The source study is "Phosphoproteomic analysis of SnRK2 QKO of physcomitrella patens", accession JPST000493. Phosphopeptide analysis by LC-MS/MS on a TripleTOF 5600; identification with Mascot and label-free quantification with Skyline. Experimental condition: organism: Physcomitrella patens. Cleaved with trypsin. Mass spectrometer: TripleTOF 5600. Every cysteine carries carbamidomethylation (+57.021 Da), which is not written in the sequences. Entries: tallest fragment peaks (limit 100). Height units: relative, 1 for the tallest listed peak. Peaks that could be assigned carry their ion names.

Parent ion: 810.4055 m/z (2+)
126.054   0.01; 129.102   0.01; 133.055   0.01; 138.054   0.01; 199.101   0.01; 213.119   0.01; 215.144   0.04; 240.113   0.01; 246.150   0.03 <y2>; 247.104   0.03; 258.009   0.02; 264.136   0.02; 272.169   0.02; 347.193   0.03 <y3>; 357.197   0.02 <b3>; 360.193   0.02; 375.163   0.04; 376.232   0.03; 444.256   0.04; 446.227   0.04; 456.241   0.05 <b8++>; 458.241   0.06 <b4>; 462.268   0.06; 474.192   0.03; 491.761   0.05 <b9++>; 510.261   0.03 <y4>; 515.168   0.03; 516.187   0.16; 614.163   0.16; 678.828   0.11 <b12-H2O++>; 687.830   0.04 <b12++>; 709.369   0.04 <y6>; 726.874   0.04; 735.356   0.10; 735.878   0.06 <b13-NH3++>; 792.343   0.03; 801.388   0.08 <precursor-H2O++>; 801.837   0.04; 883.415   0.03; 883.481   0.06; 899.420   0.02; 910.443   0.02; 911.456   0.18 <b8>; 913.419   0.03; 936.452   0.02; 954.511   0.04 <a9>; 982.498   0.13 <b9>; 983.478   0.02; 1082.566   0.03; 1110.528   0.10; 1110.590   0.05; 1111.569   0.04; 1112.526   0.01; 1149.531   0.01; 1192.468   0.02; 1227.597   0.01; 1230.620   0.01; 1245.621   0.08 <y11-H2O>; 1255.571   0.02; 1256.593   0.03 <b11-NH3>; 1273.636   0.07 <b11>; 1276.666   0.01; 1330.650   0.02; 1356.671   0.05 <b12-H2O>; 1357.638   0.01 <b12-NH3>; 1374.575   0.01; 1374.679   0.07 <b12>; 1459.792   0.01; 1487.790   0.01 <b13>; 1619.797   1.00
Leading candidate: ERATPEQVAQYTLN
Est. probability: 85%
Could also be: anything else [15%]
Modified residues: none; Theoretical neutral mass: 1618.7951 Da; Error: +0.8 ppm; Share of listed intensity explained: 32%; Peptide ends: one end was not made by the enzyme